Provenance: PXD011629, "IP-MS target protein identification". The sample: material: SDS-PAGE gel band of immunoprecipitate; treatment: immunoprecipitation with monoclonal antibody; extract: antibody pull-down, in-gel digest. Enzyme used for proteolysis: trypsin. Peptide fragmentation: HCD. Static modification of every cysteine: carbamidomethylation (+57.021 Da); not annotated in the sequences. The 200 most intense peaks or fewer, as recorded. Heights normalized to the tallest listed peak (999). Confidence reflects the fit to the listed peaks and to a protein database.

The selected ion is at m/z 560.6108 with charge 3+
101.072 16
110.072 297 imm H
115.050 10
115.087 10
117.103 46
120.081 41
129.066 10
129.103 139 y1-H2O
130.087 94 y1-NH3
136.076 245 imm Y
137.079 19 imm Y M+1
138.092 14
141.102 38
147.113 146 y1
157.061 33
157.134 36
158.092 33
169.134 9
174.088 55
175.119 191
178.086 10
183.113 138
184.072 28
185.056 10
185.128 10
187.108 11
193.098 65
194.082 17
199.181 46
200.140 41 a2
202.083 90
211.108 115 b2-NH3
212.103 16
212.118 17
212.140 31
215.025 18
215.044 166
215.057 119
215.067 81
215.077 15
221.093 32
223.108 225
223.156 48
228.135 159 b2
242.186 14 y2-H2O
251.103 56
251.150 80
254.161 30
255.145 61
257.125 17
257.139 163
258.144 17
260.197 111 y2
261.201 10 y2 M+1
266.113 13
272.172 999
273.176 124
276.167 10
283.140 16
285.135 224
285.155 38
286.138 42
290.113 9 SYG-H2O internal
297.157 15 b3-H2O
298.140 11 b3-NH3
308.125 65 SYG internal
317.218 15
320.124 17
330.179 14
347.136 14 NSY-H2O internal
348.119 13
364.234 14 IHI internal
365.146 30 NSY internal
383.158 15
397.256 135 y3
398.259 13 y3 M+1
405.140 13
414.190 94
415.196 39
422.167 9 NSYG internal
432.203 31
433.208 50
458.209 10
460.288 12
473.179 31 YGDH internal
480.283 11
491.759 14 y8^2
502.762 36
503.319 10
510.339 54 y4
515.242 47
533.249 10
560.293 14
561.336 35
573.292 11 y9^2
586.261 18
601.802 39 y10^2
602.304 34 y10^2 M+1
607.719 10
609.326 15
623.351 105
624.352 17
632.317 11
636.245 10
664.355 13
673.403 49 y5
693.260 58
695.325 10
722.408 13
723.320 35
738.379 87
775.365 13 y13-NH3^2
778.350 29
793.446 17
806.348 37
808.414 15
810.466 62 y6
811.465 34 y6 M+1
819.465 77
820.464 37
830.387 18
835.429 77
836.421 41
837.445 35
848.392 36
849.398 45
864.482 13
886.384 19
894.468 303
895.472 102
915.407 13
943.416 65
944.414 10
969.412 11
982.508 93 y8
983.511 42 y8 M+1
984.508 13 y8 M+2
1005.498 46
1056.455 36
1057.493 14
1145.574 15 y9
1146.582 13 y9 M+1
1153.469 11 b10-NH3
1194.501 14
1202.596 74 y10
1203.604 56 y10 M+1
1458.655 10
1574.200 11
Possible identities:
  INSYGYGDHYIHIK: 0.99
Modifications: none; Calculated mass: 1678.8104 Da; Precursor mass error: +0.1 ppm; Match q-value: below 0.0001; Protein's organism: Homo sapiens
Another precursor seems to contribute: HFFTVTDPR/2 at m/z 560.28, with y1 175.12, y2 272.17, b2 285.14, b3 432.20, b4 533.25, b5 632.32, y7 835.43, b7 848.39